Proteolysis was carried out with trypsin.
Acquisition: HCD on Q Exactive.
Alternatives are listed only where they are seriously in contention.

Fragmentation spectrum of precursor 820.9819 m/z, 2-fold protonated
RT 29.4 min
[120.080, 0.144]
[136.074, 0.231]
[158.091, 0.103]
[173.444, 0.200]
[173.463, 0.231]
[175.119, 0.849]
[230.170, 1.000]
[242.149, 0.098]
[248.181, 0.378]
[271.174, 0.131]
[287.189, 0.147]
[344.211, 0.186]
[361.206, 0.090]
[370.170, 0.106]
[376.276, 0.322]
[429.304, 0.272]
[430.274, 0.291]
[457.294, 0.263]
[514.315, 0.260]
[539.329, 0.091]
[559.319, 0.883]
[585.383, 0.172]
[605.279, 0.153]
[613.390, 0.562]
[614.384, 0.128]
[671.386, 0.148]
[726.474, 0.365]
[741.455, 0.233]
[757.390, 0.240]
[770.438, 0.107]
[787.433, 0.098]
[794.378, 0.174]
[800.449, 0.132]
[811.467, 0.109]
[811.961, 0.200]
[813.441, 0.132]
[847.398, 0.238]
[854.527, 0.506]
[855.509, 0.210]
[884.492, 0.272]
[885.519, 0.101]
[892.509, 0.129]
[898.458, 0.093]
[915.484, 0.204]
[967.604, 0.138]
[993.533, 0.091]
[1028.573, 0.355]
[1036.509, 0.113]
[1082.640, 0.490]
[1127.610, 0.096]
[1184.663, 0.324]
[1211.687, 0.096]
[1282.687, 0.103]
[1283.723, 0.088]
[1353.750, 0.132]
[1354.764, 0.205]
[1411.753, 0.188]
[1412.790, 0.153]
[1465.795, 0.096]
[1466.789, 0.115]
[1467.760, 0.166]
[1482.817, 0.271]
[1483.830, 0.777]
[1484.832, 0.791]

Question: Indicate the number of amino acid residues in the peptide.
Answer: Peptide length = 14 residues.

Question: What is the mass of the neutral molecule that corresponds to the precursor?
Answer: The neutral mass is 1639.949 Da, from (m/z − 1.00728) × 2.

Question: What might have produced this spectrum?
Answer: [TMT6plex]-GGIGVIQIDEAALR, 99%

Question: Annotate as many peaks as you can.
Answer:
y1-NH3: 158.091
y1: 175.119
whole tag: 230.170
internal IQ: 242.149
y2-NH3: 271.174
b1: 287.189
b2: 344.211
a3: 429.304
y4: 430.274
b3: 457.294
b4: 514.315
y5: 559.319
b5: 613.390
b6: 726.474
y7: 787.433
precursor-H2O^2: 811.961
b7: 854.527
y8-NH3: 898.458
y8: 915.484
b8: 967.604
y9: 1028.573
b9: 1082.640
y11: 1184.663
b10: 1211.687
b12: 1353.750
y13: 1354.764